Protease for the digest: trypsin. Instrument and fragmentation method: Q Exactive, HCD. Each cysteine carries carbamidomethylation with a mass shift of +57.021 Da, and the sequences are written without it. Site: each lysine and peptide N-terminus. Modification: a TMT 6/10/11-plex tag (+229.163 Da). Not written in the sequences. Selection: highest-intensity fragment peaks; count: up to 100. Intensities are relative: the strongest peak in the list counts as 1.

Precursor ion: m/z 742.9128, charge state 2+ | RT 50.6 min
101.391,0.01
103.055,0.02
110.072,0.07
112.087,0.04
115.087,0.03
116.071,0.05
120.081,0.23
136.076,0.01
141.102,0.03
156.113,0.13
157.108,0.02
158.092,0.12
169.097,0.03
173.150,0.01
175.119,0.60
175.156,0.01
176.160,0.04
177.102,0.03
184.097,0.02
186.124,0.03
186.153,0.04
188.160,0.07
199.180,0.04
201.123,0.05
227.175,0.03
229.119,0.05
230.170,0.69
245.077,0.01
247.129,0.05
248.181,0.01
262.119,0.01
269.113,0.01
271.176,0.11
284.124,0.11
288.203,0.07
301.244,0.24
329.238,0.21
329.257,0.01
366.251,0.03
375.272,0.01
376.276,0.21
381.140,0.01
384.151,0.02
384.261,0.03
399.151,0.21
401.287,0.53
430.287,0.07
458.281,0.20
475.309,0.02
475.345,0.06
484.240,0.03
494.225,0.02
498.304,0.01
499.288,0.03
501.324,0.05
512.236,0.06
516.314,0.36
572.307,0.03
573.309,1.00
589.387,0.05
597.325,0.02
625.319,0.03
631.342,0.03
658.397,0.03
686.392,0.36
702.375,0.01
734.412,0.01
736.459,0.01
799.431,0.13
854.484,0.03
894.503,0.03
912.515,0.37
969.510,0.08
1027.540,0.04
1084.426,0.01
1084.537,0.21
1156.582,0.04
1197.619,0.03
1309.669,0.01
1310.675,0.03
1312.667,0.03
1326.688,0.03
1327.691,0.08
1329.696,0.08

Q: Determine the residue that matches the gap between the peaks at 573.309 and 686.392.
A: The gap comes to 113.083. The residue that fits is leucine or isoleucine (L/I), residue mass 113.084.

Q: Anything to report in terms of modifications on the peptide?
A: Negative.

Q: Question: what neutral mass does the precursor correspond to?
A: M = (m/z − 1.00728) × 2 = 1483.811 Da.

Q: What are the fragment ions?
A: 175.119 is y1; 288.203 is y2; 401.287 is y3; 516.314 is y4; 631.342 is y5; 702.375 is y6; 799.431 is y7; 912.515 is y8; 1027.540 is y9; 1156.582 is y10; 329.238 is b1; 458.281 is b2; 573.309 is b3; 686.392 is b4; 854.484 is b6; 969.510 is b7; 1084.537 is b8; 1197.619 is b9; 157.108 is y1-18; 158.092 is y1-17; 271.176 is y2-17; 384.261 is y3-17; 498.304 is y4-18; 499.288 is y4-17; 894.503 is y8-18; 301.244 is a1; 430.287 is a2; 658.397 is a4; 141.102 is PA-28 internal; 169.097 is PA internal; 199.180 is IL-28 internal; 201.123 is DL-28 internal; 227.175 is IL internal; 229.119 is DL internal; 245.077 is ED internal; 284.124 is PAD internal; 399.151 is PADD internal; 512.236 is PADDI internal; 625.319 is PADDIL internal; 112.087 is Imm-R-17; 230.170 is whole tag

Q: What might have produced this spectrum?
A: VEDLPADDILR
Assignment confidence: very high